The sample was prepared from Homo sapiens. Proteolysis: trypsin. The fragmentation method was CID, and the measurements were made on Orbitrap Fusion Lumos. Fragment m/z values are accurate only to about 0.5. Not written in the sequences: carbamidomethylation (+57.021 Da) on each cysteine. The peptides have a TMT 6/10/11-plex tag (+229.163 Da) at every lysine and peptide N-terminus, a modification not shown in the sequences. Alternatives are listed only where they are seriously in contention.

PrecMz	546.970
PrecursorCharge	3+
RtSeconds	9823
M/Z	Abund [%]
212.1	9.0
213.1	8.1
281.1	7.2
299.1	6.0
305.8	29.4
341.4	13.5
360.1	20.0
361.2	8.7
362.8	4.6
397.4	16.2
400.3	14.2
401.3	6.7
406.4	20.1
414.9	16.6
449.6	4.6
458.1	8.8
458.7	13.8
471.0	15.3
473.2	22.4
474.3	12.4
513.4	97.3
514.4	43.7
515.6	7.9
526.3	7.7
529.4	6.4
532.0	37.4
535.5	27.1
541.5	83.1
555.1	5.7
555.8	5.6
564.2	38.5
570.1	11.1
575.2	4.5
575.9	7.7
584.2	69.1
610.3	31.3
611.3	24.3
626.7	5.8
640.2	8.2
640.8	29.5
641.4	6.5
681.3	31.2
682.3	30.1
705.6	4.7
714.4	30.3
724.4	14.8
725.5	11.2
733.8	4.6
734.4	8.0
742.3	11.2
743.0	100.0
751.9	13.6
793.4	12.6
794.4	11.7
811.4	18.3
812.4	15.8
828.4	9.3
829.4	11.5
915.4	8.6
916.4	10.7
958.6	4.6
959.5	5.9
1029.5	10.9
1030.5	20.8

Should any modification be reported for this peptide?
No modification to report.

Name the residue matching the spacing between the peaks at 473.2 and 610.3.
With a residue mass of 137.1, histidine (H) matches the gap of 137.1.

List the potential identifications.
1. GIIPNSFAHIFGH (confidence 99%)

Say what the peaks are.
513.4: b3, 584.2: b9 2+, 514.4: b3 13C, 564.2: y10 2+, 610.3: y5, 681.3: y6, 640.8: b10 2+, 473.2: y4, 406.4: b6 2+, 360.1: y3, 811.4: b6, 414.9: y7 2+, 397.4: b6-H2O 2+, 724.4: b5, 400.3: b2, 341.4: y6 2+, 742.3: b12 2+, 1029.5: y9, 828.4: y7, 458.1: y8 2+, 915.4: y8, 213.1: y2, 958.6: b7